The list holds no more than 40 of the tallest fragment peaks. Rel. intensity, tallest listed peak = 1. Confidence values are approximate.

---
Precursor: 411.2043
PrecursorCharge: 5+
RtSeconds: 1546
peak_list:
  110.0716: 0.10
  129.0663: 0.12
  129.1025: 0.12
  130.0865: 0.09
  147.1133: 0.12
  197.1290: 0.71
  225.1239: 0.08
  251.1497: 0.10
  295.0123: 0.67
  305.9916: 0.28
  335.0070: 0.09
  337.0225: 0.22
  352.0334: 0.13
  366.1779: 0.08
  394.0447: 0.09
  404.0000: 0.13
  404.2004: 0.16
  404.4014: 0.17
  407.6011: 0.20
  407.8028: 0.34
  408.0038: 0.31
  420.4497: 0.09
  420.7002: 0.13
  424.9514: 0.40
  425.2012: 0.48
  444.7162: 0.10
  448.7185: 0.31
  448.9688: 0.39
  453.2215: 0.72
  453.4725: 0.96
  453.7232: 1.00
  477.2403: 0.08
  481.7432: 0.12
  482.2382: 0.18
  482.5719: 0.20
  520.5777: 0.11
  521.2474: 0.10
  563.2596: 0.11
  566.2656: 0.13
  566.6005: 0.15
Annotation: 407.80 precursor-NH3^5, 408.00 precursor-NH3^5 M+1, 407.60 precursor-H2O^5, 482.57 y12^3 M+1, 482.24 y12^3, 566.60 y14^3 M+1, 566.27 y14^3, 147.11 y1, 129.10 y1-H2O, 520.58 y13^3, 110.07 imm. H, 130.09 y1-NH3, 225.12 b2-H2O
Rank 1: EILHN[+0.9840]TEKEQHTEDTVK
P(correct): 0.45
Also possible: EILHNTEKEQ[+0.9840]HTEDTVK, 0.40
Too few site-determining ions to place the modification firmly.
Measured neutral mass: 2050.985 Da

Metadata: This one is from Homo sapiens. Enzyme: trypsin. Precursor fragmentation: HCD.